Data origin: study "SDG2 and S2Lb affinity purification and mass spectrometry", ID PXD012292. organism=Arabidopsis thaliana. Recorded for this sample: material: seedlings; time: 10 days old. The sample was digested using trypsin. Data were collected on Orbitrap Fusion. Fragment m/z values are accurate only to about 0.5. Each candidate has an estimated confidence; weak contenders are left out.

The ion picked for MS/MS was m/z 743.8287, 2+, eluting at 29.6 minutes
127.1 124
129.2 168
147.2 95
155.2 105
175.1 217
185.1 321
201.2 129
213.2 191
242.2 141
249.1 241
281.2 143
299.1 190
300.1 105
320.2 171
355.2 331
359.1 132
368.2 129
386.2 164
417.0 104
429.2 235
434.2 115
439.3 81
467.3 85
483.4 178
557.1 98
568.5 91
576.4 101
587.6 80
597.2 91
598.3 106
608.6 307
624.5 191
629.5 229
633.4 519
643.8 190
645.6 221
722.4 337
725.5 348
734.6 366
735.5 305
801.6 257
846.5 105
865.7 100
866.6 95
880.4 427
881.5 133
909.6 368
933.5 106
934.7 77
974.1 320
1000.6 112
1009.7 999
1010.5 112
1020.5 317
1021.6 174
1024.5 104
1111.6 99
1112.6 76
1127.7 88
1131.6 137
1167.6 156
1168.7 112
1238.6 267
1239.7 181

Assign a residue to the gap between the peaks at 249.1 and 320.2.
Between the peaks lies a gap of 71.1, matching alanine (A), for which the residue mass is 71.0.

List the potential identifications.
- TM(ox)AFSSAEEAAAER, 99%

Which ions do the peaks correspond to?
* 175.1 = y1
* 249.1 = b2
* 320.2 = b3
* 429.2 = y4-17
* 439.3 = a4
* 467.3 = b4
* 734.6 = parent-18^2+
* 846.5 = y8
* 933.5 = y9
* 934.7 = y9 M+1
* 1020.5 = y10
* 1021.6 = y10 M+1
* 1167.6 = y11
* 1168.7 = y11 M+1
* 1238.6 = y12
* 1239.7 = y12 M+1

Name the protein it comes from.
Pentatricopeptide repeat-containing protein At1g10270 (GRP23, Q9SY69), residues 87 to 100 (other genes whose proteins hold it: 3).